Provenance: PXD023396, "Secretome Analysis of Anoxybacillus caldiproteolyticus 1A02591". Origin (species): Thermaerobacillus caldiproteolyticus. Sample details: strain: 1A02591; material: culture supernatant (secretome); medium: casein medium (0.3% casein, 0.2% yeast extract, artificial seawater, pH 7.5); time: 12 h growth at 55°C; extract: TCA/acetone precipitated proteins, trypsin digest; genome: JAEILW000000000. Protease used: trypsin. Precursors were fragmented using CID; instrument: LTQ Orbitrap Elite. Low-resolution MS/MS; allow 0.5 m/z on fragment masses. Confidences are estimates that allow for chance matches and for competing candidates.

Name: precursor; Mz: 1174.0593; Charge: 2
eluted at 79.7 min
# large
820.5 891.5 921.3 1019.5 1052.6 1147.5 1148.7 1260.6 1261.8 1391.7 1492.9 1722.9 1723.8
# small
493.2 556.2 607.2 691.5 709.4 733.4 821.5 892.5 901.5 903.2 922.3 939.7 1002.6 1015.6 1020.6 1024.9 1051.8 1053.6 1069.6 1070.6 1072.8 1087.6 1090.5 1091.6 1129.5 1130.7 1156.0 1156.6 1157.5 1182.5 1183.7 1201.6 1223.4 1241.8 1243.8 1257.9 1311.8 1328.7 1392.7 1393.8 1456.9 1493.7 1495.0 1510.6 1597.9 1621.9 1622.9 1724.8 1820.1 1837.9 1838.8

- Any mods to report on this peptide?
  None to report.

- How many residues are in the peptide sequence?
  22 residues in total.

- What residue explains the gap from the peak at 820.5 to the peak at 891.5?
  Difference 71.0, in line with alanine (A) (residue mass 71.0).

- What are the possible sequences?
  QGNPLDTETMIGAQASSEQLEK
Estimated probability: 99%
Close rivals: -

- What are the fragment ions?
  {"b5-NH3": 493.2, "b6-H2O": 607.2, "b7-NH3": 709.4, "y6": 733.4, "y7": 820.5, "y7 isotope": 821.5, "y8": 891.5, "y8 isotope": 892.5, "y9-NH3": 1002.6, "y19-H2O²⁺": 1015.6, "y9": 1019.5, "y9 isotope": 1020.6, "y19²⁺": 1024.9, "b10-H2O": 1069.6, "b10": 1087.6, "y10": 1090.5, "y10 isotope": 1091.6, "y11-H2O": 1129.5, "y11": 1147.5, "y11 isotope": 1148.7, "b11-H2O": 1182.5, "y12": 1260.6, "y12 isotope": 1261.8, "b13": 1328.7, "y13": 1391.7, "y13 isotope": 1392.7, "y14": 1492.9, "y14 isotope": 1493.7, "b16-NH3": 1597.9, "y15": 1621.9, "y15 isotope": 1622.9, "y16": 1722.9, "y16 isotope": 1723.8, "y17": 1837.9, "y17 isotope": 1838.8}

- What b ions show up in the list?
  b10 and b13.

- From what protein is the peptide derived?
  Putative aldehyde dehydrogenase AldA (HNR31_001308, A0A7W0BY09), residues 330 to 351.

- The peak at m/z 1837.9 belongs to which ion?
  m/z 1837.9, ion y17, the last 17 residues (DTETMIGAQASSEQLEK), charge 1+.